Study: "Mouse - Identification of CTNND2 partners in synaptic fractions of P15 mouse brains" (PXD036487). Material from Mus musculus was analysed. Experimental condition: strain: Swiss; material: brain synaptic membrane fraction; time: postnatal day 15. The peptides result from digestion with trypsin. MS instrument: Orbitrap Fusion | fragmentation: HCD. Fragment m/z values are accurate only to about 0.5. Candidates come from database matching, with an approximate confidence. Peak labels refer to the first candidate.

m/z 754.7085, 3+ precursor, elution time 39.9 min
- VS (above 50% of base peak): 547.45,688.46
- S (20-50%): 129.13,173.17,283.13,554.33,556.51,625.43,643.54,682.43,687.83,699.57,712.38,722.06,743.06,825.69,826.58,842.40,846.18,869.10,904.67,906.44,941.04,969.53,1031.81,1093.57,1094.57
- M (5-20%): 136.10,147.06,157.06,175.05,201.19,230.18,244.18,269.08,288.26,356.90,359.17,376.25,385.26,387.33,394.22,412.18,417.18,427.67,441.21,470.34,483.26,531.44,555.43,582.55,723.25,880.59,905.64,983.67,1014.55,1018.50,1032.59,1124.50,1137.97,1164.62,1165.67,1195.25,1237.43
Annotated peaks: 175.05 -> y1, 288.26 -> y2, 417.18 -> y3, 554.33 -> y4, 625.43 -> y5, 712.38 -> y6, 356.90 -> y6^2+, 470.34 -> y8^2+, 1093.57 -> y10, 547.45 -> y10^2+, 1164.62 -> y11, 1031.81 -> y20^2+, 688.46 -> y20^3+, 201.19 -> b2, 483.26 -> b5, 969.53 -> b10, 846.18 -> b18-18^2+, 173.17 -> a2, 1094.57 -> y10 M+1, 1165.67 -> y11 M+1
Possible identities:
  SIPGQEAQGTEAPGNISAHELR 0.99
Modifications: none
Calculated monoisotopic mass: 2261.1036 Da
Mass error: +0.0 ppm
Share of listed intensity explained: 43%
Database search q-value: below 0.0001
Protein match: Pde4dip protein (Pde4dip, B2RUJ9)
Residues whose order the peaks leave open: S1-I2, P3-Q5, E6-T10, P13-G14, N15-I16